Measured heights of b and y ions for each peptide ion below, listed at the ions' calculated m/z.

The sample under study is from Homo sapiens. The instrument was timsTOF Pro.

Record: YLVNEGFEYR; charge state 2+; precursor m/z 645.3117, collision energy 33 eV
277.155, 100 "b2"
338.182, 69 "y2"
376.223, 49 "b3"
467.225, 61 "y3"
614.293, 64 "y4"
619.309, 45 "b5"
671.315, 71 "y5"
800.357, 46 "y6"
914.400, 92 "y7"
1013.469, 96 "y8"
1126.553, 72 "y9"

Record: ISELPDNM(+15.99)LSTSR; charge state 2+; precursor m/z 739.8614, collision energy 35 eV
330.166, 99 "b3"
443.250, 100 "b4"
450.231, 71 "y4"
540.303, 73 "b5"
563.315, 56 "y5"
655.330, 61 "b6"
710.350, 39 "y6"
824.393, 88 "y7"
1036.473, 87 "y9"
1149.557, 59 "y10"
1278.599, 28 "y11"

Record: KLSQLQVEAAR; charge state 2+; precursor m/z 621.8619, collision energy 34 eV
317.193, 78 "y3"
446.236, 83 "y4"
457.277, 61 "b4"
545.304, 87 "y5"
673.363, 100 "y6"
698.420, 97 "b6"
786.447, 35 "y7"
914.505, 30 "y8"
1001.537, 96 "y9"
1114.621, 61 "y10"

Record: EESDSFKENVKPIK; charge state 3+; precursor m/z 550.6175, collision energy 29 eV
259.092, 43 "b2"
260.197, 54 "y2"
346.124, 47 "b3"
357.250, 77 "y3"
414.253, 100 "y7^2"
478.300, 48 "y8^2"
485.345, 24 "y4"
551.835, 67 "y9^2"
584.413, 11 "y5"
595.351, 100 "y10^2"
652.864, 85 "y11^2"
695.828, 33 "b12^2"
696.380, 86 "y12^2"
698.456, 63 "y6"
823.347, 45 "b7"
827.499, 66 "y7"
955.594, 74 "y8"

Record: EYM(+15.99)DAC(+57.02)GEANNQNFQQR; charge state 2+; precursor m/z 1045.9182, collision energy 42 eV
303.178, 15 "y2"
440.149, 100 "b3"
555.176, 28 "b4"
626.213, 81 "b5"
692.347, 52 "y5"
820.406, 74 "y6"
934.449, 80 "y7"
1048.492, 69 "y8"
1119.529, 51 "y9"
1305.593, 60 "y11"
1465.624, 51 "y12"

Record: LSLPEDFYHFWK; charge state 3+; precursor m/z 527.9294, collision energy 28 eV
333.192, 35 "y2"
464.229, 12 "y6^2"
480.261, 65 "y3"
586.264, 45 "y8^2"
617.319, 62 "y4"
634.790, 100 "y9^2"
780.383, 41 "y5"
927.451, 46 "y6"
1042.478, 28 "y7"
1171.521, 27 "y8"
1268.573, 13 "y9"

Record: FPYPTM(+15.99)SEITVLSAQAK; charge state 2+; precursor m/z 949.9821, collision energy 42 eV
408.192, 100 "b3"
417.246, 42 "y4"
504.278, 56 "y5"
617.362, 81 "y6"
817.478, 53 "y8"
1146.636, 86 "y11"
1395.687, 63 "b12"
1491.772, 67 "y14"

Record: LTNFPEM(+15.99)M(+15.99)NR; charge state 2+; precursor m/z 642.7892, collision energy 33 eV
329.182, 73 "b3"
476.250, 58 "b4"
583.233, 23 "y4"
809.328, 100 "y6"
956.396, 60 "y7"
1070.439, 32 "y8"

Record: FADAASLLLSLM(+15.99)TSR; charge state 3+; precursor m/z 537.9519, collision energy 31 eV
262.151, 74 "y2"
334.140, 77 "b3"
363.199, 76 "y3"
405.177, 66 "b4"
510.234, 16 "y4"
525.305, 12 "y9^2"
623.318, 37 "y5"
676.330, 40 "b7"
710.350, 100 "y6"
823.434, 64 "y7"
1049.602, 27 "y9"

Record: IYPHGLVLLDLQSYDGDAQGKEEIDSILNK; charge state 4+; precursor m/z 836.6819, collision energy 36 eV
261.156, 51 "y2"
277.155, 39 "b2"
374.240, 58 "y3"
390.724, 20 "b7^2"
447.266, 36 "b8^2"
487.324, 28 "y4"
503.808, 30 "b9^2"
511.266, 14 "b4"
561.321, 87 "b10^2"
568.288, 13 "b5"
574.356, 44 "y5"
617.863, 40 "b11^2"
623.338, 39 "y11^2"
681.372, 20 "b6"
681.893, 32 "b12^2"
687.367, 28 "y12^2"
689.383, 16 "y6"
722.886, 31 "y13^2"
725.409, 35 "b13^2"
780.399, 34 "y14^2"
780.440, 39 "b7"
802.467, 12 "y7"
808.910, 27 "y15^2"
866.423, 37 "y16^2"
893.524, 27 "b8"
931.509, 35 "y8"
947.955, 46 "y17^2"
950.478, 15 "b17^2"
985.997, 18 "b18^2"
991.471, 100 "y18^2"
1006.608, 58 "b9"
1055.500, 60 "y19^2"
1060.552, 12 "y9"
1078.537, 14 "b20^2"
1112.042, 7 "y20^2"
1121.635, 24 "b10"
1169.556, 22 "y21^2"
1188.647, 15 "y10"
1226.098, 23 "y22^2"
1234.719, 22 "b11"
1245.668, 15 "y11"
1373.727, 12 "y12"